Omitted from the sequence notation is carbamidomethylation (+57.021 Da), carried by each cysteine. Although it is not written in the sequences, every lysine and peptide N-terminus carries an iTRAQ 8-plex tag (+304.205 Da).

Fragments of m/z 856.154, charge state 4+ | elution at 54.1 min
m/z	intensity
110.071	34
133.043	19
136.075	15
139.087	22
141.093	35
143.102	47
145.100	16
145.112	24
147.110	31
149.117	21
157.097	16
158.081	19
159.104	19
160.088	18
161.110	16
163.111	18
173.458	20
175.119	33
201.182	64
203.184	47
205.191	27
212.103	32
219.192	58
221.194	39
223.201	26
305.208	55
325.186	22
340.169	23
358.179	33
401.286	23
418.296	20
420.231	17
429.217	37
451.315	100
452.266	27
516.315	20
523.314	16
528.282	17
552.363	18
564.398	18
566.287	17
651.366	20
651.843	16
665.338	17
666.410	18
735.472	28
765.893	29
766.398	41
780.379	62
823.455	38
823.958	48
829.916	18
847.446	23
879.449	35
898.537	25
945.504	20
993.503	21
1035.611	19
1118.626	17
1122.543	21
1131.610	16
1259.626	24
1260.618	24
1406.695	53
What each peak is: [(133.043, "imm C(cam)"), (451.315, "y(1)"), (552.363, "y(2)"), (566.287, "b(2)"), (666.410, "y(3)"), (780.379, "b(4)"), (879.449, "b(5)"), (993.503, "b(6)"), (1122.543, "b(7)")]
Peptide: TCVDVNECDLNPNICLSGTCENTK
P(correct): 90%
Modifications: only the fixed ones
Calculated mass: 3420.5879 Da
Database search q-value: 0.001

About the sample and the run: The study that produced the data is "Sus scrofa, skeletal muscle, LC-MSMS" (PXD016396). The biological source of the sample is Sus scrofa domesticus. Experimental condition: run type: fraction series; strain: Duroc x Landrace x Large White crossbred; material: longissimus dorsi skeletal muscle; multiplexed diets: control (1.31% lysine), lysine deficiency (0.83% lysine), lysine rescue, pooled reference; fraction: 10. Peptides were generated by digestion with trypsin. MS instrument: Orbitrap Fusion | fragmentation: HCD.